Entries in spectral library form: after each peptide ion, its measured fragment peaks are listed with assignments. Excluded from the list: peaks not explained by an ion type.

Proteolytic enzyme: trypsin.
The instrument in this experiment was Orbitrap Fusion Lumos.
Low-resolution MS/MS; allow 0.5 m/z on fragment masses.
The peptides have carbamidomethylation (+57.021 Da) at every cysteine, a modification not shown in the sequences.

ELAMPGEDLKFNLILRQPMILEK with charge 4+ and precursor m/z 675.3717
752.47 = 999 <y19+++>
215.18 = 333 <a2>
296.09 = 211 <b3-H2O>
720.08 = 181 <y18+++>
276.09 = 167 <y2>
129.07 = 156 <y1-H2O>
243.18 = 155 <b2>
808.04 = 120 <y13++>
147.08 = 112 <y1>
314.15 = 103 <b3>
389.07 = 100 <y3>
258.15 = 99 <y2-H2O>
104.10 = 86 <imm(M)>
843.12 = 57 <b15++>
120.16 = 54 <imm(F)>
102.08 = 33 <a1>
Estimated confidence: confident

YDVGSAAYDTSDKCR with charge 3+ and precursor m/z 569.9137
136.12 = 999 <imm(Y)>
279.12 = 511 <b2>
578.25 = 493 <y4>
665.69 = 468 <y12++>
881.42 = 389 <y7>
715.32 = 386 <y13++>
463.32 = 361 <y3>
251.10 = 271 <a2>
558.18 = 267 <y9++>
766.43 = 198 <y6>
435.23 = 195 <b4>
175.06 = 170 <y1>
637.24 = 167 <y11++>
882.24 = 118 <y7 iso1>
Estimated confidence: confident

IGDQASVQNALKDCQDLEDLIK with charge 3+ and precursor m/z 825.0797
129.07 = 999 <y1-H2O>
147.18 = 767 <y1>
286.12 = 492 <b3>
730.27 = 492 <y6 or y19+++>
260.10 = 489 <y2>
781.29 = 339 <y13++ or b8-H2O>
799.46 = 313 <b8>
745.54 = 302 <y12++>
414.20 = 294 <b4>
554.20 = 278 <b6-H2O>
689.05 = 276 <y11++>
617.28 = 260 <y5>
242.17 = 250 <y2-H2O>
951.63 = 214 <y16++>
Estimated confidence: confident

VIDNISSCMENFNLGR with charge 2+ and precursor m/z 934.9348
185.14 = 999 <a2>
442.19 = 782 <b4>
213.08 = 747 <b2>
328.23 = 673 <b3>
345.06 = 587 <y3>
459.20 = 447 <y4>
232.21 = 359 <y2>
606.54 = 351 <y5>
711.48 = 299 <b7-H2O>
443.28 = 275 <b4 iso1>
119.93 = 257 <imm(F)>
820.00 = 211 <y14-H2O++>
490.75 = 202 <y8++>
Estimated confidence: confident